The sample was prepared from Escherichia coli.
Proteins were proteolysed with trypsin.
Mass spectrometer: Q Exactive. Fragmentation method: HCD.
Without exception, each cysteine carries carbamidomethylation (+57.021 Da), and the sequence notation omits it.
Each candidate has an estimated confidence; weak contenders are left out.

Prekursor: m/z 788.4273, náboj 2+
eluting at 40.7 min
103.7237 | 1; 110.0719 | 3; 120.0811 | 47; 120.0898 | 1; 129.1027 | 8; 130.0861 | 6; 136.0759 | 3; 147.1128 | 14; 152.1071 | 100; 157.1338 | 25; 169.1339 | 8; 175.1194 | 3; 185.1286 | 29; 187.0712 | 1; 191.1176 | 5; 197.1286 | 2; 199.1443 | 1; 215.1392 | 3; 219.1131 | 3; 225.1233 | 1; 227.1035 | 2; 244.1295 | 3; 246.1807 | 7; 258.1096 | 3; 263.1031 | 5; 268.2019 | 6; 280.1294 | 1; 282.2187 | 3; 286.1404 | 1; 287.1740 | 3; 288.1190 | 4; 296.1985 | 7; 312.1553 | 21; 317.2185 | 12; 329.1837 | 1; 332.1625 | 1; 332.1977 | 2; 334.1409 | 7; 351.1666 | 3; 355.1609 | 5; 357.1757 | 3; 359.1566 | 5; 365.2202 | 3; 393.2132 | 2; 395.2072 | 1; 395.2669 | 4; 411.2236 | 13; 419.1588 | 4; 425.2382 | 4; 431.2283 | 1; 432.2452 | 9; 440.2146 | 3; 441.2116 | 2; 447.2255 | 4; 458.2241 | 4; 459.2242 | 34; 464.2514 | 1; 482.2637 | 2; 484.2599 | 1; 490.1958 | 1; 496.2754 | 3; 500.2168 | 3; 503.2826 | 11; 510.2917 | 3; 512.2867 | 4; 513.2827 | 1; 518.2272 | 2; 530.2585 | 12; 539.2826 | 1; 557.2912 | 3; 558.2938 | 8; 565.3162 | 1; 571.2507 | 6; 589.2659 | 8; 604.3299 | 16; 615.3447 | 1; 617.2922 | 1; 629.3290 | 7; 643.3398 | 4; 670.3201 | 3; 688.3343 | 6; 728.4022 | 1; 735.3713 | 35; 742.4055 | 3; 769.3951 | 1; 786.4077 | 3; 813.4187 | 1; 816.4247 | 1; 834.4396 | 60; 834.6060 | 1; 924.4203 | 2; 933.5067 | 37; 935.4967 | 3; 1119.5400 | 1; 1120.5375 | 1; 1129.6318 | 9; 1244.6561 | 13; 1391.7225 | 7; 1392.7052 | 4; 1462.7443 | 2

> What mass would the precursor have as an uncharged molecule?
With 1.00728 as the proton mass, (m/z − 1.00728) × 2 = 1574.840 Da.

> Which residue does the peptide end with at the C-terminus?
Lysine, i.e. K.

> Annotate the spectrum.
120.0811 = F immonium, 129.1027 = y1-18, 130.0861 = y1-17, 147.1128 = y1, 157.1338 = a2, 185.1286 = b2, 187.0712 = internal-AD, 191.1176 = internal-AF-28, 199.1443 = internal-VV, 219.1131 = internal-AF, 246.1807 = y2, 258.1096 = internal-ADA, 263.1031 = internal-FD, 268.2019 = internal-K[Crotonyl]V-28, 286.1404 = internal-DAV, 288.1190 = internal-TAD, 296.1985 = internal-K[Crotonyl]V, 312.1553 = internal-DK[Crotonyl], 317.2185 = y3, 332.1625 = internal-VMT, 332.1977 = b3, 334.1409 = internal-AFD, 357.1757 = internal-ADAV, 359.1566 = internal-TADA, 395.2669 = internal-K[Crotonyl]VV, 411.2236 = internal-DK[Crotonyl]V, 419.1588 = internal-MTAD, 432.2452 = y4, 447.2255 = b4, 459.2242 = internal-FDK[Crotonyl], 503.2826 = y5, 510.2917 = internal-DK[Crotonyl]VV, 530.2585 = internal-AFDK[Crotonyl], 558.2938 = internal-FDK[Crotonyl]V, 565.3162 = y10^2, 604.3299 = y6, 643.3398 = b5, 735.3713 = y7, 816.4247 = y8-18, 834.4396 = y8, 933.5067 = y9, 1129.6318 = y10, 1244.6561 = y11, 1391.7225 = y12

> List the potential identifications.
IAFDK[Crotonyl]VVMTADAVK
Match probability: 90%

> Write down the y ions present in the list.
y1, y2, y3, y4, y5, y6, y7, y8, y9, y10, y11 and y12.

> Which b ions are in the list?
b2, b3, b4 and b5.